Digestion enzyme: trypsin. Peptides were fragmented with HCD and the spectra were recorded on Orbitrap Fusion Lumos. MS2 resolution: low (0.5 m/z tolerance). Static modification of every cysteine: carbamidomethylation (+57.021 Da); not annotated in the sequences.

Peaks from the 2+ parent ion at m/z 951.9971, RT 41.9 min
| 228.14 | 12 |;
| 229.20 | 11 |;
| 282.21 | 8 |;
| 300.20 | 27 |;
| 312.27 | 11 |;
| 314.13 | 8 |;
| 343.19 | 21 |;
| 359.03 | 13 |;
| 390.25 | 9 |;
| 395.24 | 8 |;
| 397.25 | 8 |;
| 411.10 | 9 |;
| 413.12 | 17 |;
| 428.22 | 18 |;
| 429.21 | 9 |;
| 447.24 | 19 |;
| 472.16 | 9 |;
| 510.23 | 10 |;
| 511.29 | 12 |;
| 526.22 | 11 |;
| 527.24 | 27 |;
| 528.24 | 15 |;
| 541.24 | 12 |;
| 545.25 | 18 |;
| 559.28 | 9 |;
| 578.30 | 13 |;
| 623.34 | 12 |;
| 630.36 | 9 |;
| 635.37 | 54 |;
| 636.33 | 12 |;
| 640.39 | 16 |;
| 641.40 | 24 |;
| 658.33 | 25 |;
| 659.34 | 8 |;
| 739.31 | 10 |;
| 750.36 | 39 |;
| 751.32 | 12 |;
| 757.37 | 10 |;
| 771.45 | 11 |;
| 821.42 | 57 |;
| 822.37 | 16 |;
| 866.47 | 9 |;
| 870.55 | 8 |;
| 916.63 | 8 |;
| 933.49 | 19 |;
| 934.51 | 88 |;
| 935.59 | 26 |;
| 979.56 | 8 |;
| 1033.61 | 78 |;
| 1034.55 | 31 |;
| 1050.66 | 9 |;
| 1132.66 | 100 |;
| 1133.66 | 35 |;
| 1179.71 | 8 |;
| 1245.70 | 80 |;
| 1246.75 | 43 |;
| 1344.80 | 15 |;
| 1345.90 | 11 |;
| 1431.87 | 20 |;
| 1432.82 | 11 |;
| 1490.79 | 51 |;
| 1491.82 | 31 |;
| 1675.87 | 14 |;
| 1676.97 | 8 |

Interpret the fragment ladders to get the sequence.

Precursor (2+) at m/z 951.9971: neutral mass 1901.980 Da.

y ladder from the C-terminus, baseline water + proton = 19.018:
y? 390.25: +371.23 = a gap, left open
y? 447.24: +56.99 = G
y? 578.30: +131.06 = M
y? 635.37: +57.07 = G
y? 750.36: +114.99 = D
y? 821.42: +71.06 = A
y? 934.51: +113.09 = L/I
y? 1033.61: +99.10 = V
y? 1132.66: +99.05 = V
y? 1245.70: +113.04 = L/I
y? 1344.80: +99.10 = V
y? 1431.87: +87.07 = S
y? 1675.87: +244.00 = tentatively D + E, or F + P, or L/I + M, or M(+15.99) + P, order unknown
Between the last y ion and the whole peptide (MH+): 227.12 = tentatively A + R, or K/Q + V, or L/I + N, order unknown

From a start of one proton (1.007), the b ions read from the N-terminal end:
b2 228.14: +227.13 = tentatively A + R, or K/Q + V, or L/I + N, order unknown
b3 343.19: +115.05 = D
b4 472.16: +128.97 = E
b5 559.28: +87.12 = S
b6 658.33: +99.05 = V
b7 771.45: +113.12 = L/I
b8 870.55: +99.10 = V

Reading, N- to C-terminus: [227.13 Da]DESVLVVLADGMG[371.23 Da] (unresolved stretches are given as masses). Leu and Ile weigh the same, so both are written L.

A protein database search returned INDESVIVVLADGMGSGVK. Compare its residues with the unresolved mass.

IN weighs 227.127, for the gap of 227.13.
SGVK weighs 371.217, for the gap of 371.23.
Calculated mass 1901.977 Da; observed 1901.980 Da.

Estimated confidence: 99%
Explained peaks: b2 (228.14) | b3 (343.19) | y4 (390.25) | y5 (447.24) | b4 (472.16) | b5-H2O (541.24) | b5 (559.28) | y6 (578.30) | y13²⁺ (623.34) | a6 (630.36) | y7 (635.37) | y7 isotope (636.33) | b6-H2O (640.39) | b6-NH3 (641.40) | b6 (658.33) | b6 isotope (659.34) | y8 (750.36) | y8 isotope (751.32) | b7 (771.45) | y9 (821.42) | y9 isotope (822.37) | b8 (870.55) | y10 (934.51) | y10 isotope (935.59) | y11 (1033.61) | y11 isotope (1034.55) | y12 (1132.66) | y12 isotope (1133.66) | y13 (1245.70) | y13 isotope (1246.75) | y14 (1344.80) | y14 isotope (1345.90) | y15 (1431.87) | y15 isotope (1432.82) | y17 (1675.87) | y17 isotope (1676.97)